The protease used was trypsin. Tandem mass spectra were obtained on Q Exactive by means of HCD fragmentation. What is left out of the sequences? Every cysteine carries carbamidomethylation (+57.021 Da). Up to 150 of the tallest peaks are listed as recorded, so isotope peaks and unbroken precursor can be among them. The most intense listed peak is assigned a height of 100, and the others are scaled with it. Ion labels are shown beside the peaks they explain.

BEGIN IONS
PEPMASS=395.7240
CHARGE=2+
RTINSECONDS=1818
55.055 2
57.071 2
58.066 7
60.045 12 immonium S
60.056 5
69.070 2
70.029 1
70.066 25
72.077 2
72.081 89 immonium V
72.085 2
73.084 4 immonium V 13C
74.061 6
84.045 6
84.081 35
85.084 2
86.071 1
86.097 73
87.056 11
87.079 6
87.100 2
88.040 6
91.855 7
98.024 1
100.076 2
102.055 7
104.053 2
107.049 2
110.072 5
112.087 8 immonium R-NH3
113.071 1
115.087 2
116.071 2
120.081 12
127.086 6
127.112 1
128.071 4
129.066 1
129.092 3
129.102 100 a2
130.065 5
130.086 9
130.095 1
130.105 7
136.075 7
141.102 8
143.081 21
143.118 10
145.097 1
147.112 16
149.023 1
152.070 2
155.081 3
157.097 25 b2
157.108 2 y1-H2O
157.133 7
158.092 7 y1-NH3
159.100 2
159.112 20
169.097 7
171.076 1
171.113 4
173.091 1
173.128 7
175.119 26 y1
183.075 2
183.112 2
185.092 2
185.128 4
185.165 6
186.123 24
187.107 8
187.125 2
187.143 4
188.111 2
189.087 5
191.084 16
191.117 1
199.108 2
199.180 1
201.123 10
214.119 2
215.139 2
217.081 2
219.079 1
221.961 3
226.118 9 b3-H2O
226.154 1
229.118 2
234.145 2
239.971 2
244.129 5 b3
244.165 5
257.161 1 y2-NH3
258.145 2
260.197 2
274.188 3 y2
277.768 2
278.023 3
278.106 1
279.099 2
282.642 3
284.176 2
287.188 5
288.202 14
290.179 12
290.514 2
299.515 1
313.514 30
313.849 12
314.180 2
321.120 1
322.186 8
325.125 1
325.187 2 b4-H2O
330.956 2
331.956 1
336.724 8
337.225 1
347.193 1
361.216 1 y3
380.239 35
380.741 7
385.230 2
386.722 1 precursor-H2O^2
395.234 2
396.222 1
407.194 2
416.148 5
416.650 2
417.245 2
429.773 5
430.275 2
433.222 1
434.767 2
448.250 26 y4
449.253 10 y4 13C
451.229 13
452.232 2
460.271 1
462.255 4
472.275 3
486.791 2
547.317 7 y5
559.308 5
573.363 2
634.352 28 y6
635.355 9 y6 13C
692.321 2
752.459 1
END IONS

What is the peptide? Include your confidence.
GVSVSSVR
Match confidence: 0.98

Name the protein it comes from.
mRNA-binding protein PUF2 (PUF2, Q12221), residues 900 to 907.

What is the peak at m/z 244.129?
m/z 244.129 = b3; the first 3 residues (GVS), charge 1+.

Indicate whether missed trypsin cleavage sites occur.
No missed sites.

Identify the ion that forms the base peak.
m/z 129.102 is a2: the first 2 residues (GV), charge 1+, minus CO.